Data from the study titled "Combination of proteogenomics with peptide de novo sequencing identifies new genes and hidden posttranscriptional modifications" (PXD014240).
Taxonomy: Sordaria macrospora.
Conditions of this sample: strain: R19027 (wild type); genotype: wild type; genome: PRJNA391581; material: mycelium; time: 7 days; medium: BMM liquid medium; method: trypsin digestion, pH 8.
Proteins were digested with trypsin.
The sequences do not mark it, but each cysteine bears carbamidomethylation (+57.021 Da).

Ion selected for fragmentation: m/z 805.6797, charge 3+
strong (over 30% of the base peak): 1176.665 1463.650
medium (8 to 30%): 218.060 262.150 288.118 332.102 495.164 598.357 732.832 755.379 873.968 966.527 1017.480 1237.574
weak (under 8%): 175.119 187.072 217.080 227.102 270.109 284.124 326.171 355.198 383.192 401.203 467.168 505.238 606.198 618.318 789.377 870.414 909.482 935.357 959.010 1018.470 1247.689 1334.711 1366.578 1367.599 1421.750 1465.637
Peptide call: CGNYQTDIPEGYFDHLNESR [confident, 99%]
PTMs: only the fixed ones
Molecular formula: C103H147N29O37S
Calculated monoisotopic mass: 2414.0233 Da
Precursor mass error: -2.5 ppm
Matched intensity: 63%
Backbone bonds with an ion: 13 of 19
Organism: Sordaria macrospora
Peak identities: y(1) = 175.119; y(2) = 262.150; y(4) = 505.238; y(5) = 618.318; y(6) = 755.379; y(7) = 870.414; y(8) = 1017.480; y(10) = 1237.574; y(11) = 1366.578; y(12) = 1463.650; b(2) = 218.060; b(3) = 332.102; b(4) = 495.164; b(5)-NH3 = 606.198; b(8)-NH3 = 935.357; a(4) = 467.168; internal-EG = 187.072; internal-TD = 217.080; internal-PE = 227.102; internal-PEG = 284.124; internal-DIP = 326.171